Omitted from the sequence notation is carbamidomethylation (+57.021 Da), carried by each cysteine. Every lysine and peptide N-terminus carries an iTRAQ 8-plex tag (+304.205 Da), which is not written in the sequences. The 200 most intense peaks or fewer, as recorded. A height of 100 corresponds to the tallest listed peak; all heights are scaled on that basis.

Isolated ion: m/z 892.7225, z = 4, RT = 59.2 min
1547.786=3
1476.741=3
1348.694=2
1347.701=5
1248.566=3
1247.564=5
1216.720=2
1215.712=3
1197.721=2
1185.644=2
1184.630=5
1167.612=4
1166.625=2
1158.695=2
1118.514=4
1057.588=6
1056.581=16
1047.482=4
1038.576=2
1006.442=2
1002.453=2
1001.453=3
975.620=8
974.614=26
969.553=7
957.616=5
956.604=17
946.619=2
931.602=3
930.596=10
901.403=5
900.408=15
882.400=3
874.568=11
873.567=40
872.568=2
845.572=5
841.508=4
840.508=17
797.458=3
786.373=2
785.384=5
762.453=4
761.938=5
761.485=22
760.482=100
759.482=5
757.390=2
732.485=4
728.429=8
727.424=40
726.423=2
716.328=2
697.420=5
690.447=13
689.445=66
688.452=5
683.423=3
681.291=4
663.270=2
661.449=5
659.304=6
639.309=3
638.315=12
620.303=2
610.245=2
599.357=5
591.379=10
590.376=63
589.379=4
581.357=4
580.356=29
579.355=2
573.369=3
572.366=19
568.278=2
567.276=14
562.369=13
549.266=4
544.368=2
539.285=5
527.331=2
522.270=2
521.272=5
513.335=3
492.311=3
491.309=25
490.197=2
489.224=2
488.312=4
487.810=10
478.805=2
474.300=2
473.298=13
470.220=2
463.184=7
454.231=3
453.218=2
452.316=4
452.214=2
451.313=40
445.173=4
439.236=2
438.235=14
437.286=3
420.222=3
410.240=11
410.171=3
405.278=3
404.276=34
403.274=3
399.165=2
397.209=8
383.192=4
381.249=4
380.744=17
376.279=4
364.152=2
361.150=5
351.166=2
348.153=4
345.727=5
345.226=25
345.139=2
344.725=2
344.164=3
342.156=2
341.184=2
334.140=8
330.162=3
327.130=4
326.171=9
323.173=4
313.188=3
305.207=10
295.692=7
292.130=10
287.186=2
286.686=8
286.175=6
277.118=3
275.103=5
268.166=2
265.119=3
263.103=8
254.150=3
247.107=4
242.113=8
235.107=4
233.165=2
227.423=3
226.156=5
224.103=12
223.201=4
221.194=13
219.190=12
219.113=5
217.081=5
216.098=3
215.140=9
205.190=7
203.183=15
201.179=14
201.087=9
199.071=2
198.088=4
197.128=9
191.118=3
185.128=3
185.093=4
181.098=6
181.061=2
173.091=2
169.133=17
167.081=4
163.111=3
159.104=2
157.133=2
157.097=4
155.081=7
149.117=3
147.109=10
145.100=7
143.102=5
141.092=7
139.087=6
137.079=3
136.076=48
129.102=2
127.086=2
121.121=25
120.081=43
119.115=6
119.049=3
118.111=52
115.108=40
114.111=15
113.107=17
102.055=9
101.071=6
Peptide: VSVVALTPSGPVEAFDFAEYQSELFEK (99%)
Mods: only the fixed ones
Molecular formula: C151[13C]14H251N35[15N]2O50
Precursor error: -1.0 ppm
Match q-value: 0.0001
Order not shown by the fragments: P8-S9, P11-F17
Peaks accounted for:
b5: 760.482
b4: 689.445
b3: 590.376
reporter: 118.111
imm Y: 136.076
reporter: 115.108
y3: 727.424
b6: 873.567
y1: 451.313
b1: 404.276
y2: 580.356
b7: 974.614
reporter: 121.121
b2: 491.309
b5 iso1: 761.485
b3-18: 572.366
b7-18: 956.604
reporter: 113.107
y4: 840.508
internal-PV-28: 169.133
y6: 1056.581
reporter: 114.111
internal-PSGPVE: 567.276
internal-PSGPV: 438.235
b4 iso1: 690.447
b2-18: 473.298
internal-PSG-18: 224.103
b6 iso1: 874.568
internal-YQ: 292.130
b3 iso1: 591.379
internal-PV: 197.128
internal-PVE: 326.171
internal-EA: 201.087
imm E: 102.055
internal-PVEA: 397.209
b7 iso1: 975.620
internal-AFD: 334.140
internal-PSG: 242.113
internal-FD: 263.103
y3 iso1: 728.429
y5: 969.553
internal-GP: 155.081
reporter: 119.115
internal-SVV: 286.175
imm Q: 101.071
y6 iso1: 1057.588
internal-SE: 217.081
internal-AF: 219.113
y8: 1347.701
a4: 661.449
y7: 1184.630
a6: 845.572
internal-GPVE: 383.192
a1: 376.279
y4 iso1: 841.508
internal-QS-18: 198.088
internal-PS-28: 157.097
internal-FD-28: 235.107
y2 iso1: 581.357
a5: 732.485
internal-QSE-18: 327.130
internal-EAF: 348.153
internal-PS-18: 167.081
y1 iso1: 452.316
y7-17: 1167.612
internal-PS: 185.093
internal-GPV: 254.150
internal-QS: 216.098
internal-AL: 185.128
b2 iso1: 492.311
b10: 1215.712
internal-FDF: 410.171
internal-SEL: 330.162
b1 iso1: 405.278
internal-AF-28: 191.118
imm Y iso1: 137.079
internal-FE: 277.118
y10: 1547.786
b3-18 iso1: 573.369
y9: 1476.741
a7: 946.619
internal-SVV-18: 268.166
internal-SE-18: 199.071
y8 iso1: 1348.694
internal-PSGPV iso1: 439.236
internal-PSGPVE iso1: 568.278
internal-QSE: 345.139
b2-18 iso1: 474.300
b10 iso1: 1216.720
y7-18: 1166.625
internal-AL-28: 157.133
internal-GP-28: 127.086
b9: 1158.695
y6-18: 1038.576
internal-EA-28: 173.091

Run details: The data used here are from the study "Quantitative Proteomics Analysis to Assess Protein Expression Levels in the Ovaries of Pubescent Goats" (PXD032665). Sample from Capra hircus. Sample details: strain: Anhui white goat; material: ovary; itraq mix: prepubertal and pubertal ovaries. The proteins underwent trypsin digestion. Source instrument: Q Exactive HF.